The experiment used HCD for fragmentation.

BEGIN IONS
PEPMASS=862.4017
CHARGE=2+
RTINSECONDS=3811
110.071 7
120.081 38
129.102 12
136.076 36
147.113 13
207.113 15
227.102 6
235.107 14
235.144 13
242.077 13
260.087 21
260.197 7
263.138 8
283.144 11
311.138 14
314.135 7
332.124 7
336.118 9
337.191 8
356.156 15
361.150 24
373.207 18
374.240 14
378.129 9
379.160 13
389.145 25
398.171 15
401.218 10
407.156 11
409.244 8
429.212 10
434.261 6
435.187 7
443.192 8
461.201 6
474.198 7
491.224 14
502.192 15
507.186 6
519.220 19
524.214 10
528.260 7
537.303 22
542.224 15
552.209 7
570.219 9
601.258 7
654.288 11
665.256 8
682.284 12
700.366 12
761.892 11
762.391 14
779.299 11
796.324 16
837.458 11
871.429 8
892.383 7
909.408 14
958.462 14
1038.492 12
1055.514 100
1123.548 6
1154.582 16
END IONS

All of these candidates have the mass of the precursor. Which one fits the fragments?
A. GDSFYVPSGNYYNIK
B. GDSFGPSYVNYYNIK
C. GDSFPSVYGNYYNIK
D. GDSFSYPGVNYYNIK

Option A. Matched ions (b and y): 13 for A, 7 for B, 8 for C and 7 for D.

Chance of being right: 0.99
Identified fragments: [(120.081, "imm. F"), (129.102, "y1-18"), (136.076, "imm. Y"), (147.113, "y1"), (207.113, "int SF-28"), (235.107, "int SF"), (235.144, "int YV-28"), (242.077, "b3-18"), (260.087, "b3"), (260.197, "y2"), (263.138, "int YV"), (283.144, "int FY-28"), (311.138, "int FY"), (356.156, "int PSGN"), (374.240, "y3"), (379.160, "a4"), (389.145, "b4-18"), (398.171, "int SFY"), (407.156, "b4"), (519.220, "int PSGNY"), (528.260, "y9^2"), (537.303, "y4"), (542.224, "a5"), (552.209, "b5-18"), (570.219, "b5"), (682.284, "int PSGNYY"), (700.366, "y5"), (871.429, "y7"), (892.383, "b9-18"), (958.462, "y8"), (1038.492, "y9-17"), (1055.514, "y9"), (1154.582, "y10")]